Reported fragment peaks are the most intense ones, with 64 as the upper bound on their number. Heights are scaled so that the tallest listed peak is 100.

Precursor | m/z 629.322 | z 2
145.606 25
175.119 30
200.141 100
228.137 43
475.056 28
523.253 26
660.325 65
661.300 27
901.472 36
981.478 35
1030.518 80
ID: NIEQIHNYAR
Conf.: 99%
PTMs: none | Chemical formula: C54H84N18O17 | Explained intensity: 77% | Bonds covered: 5 of 9 | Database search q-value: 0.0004 | Observed mass: 1256.629 Da
Fragment annotation: 175.119 -> y1 | 523.253 -> y4 | 660.325 -> y5 | 901.472 -> y7 | 1030.518 -> y8 | 228.137 -> b2 | 200.141 -> a2

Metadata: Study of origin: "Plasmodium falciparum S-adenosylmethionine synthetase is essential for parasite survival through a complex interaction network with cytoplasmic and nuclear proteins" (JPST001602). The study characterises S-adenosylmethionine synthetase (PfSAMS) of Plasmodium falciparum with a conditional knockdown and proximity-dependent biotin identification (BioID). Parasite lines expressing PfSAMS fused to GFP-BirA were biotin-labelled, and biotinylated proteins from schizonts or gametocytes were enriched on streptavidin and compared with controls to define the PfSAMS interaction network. Recorded for this sample: organism: Plasmodium falciparum; strain: NF54; extract: streptavidin pull-down of biotinylated proteins; method: nanoLC-MS/MS Orbitrap Exploris 480 DDA positive mode. Proteins were proteolysed with trypsin. The technique used to fragment the peptides was HCD.